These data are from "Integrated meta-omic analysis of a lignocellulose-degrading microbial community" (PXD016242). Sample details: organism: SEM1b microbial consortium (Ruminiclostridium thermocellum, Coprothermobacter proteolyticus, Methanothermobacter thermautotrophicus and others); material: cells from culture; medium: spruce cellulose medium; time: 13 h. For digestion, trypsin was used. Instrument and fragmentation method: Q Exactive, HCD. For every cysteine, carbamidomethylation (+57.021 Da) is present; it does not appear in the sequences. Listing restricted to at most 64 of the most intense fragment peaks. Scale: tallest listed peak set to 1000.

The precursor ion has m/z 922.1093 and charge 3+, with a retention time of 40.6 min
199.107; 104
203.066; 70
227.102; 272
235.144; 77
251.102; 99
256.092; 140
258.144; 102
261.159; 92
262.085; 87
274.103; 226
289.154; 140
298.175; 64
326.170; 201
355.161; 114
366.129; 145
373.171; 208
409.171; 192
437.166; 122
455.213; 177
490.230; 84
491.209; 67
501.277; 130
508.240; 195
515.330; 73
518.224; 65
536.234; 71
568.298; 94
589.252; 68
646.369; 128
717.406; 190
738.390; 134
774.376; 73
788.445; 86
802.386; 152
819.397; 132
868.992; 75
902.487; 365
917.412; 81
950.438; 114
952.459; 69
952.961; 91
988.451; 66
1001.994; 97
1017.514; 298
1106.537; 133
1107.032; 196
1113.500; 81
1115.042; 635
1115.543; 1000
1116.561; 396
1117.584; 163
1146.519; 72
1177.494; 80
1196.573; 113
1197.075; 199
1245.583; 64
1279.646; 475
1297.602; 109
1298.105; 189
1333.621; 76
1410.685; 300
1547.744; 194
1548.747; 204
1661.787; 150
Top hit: VASDYPEVELNHMYVDNAAMQLVR
Posterior probability: 0.99
Modified residues: none | Calculated mass: 2763.2996 Da | Error: +2.3 ppm | Taxon: Acetivibrio thermocellus | Measured neutral mass: 2763.306 Da
Annotation:
1115.54	y19++ isotope
1115.04	y19++
1279.65	y11
902.49	y8
1410.69	y12
1017.51	y9
227.10	internal-PE
274.10	internal-ASD
373.17	b4
1548.75	y13 isotope
326.17	internal-PEV
1197.08	y20++ isotope
1107.03	y19-NH3++ isotope
508.24	a5
1547.74	y13
717.41	y6
1298.11	y22++ isotope
455.21	internal-PEVE
1661.79	y14
366.13	internal-SDY
256.09	internal-ASD-H2O
1106.54	y19-NH3++
646.37	y5
437.17	internal-ASDY
355.16	b4-H2O
1196.57	y20++
1297.60	y22++
199.11	internal-PE-CO
258.14	b3
1001.99	y17++
568.30	internal-PEVEL
952.96	y16++ isotope
788.45	y7
774.38	y13++
515.33	y4
536.23	b5
203.07	internal-SD
952.46	y16++
518.22	b5-H2O
1245.58	y21-NH3++